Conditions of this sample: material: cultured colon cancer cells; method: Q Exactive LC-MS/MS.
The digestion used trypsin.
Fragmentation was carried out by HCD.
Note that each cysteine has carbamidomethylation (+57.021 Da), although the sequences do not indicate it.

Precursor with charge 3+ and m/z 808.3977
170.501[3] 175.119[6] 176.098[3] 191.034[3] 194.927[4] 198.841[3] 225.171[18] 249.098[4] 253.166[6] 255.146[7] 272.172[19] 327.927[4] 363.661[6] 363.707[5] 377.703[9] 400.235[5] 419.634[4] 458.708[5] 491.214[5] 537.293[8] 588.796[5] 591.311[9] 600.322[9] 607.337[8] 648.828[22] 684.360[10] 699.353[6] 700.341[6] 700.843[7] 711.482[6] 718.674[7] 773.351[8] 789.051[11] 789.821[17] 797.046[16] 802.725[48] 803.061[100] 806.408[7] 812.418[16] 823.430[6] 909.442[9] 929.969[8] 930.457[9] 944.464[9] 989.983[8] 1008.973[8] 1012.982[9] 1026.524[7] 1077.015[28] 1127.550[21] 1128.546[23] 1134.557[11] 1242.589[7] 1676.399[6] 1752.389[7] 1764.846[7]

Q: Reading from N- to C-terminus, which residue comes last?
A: Arginine, symbol R.

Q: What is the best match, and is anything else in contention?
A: RLHAEFAAERDWEQFHQPR
Conf.: 99%
Next best: n/a

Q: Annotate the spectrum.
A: y1 (175.119) | y2 (272.172) | y3 (400.235) | y4 (537.293) | y5 (684.360) | y6 (812.418) | y8 (1127.550) | y9 (1242.589) | y16^2 (1008.973) | y17^3 (718.674) | b5 (607.337) | b6^2 (377.703) | b10^2 (591.311) | b11^2 (648.828) | y2-17 (255.146) | b2-17 (253.166) | precursor-17^3 (802.725) | precursor-17^3 isotope (803.061) | y8 isotope (1128.546)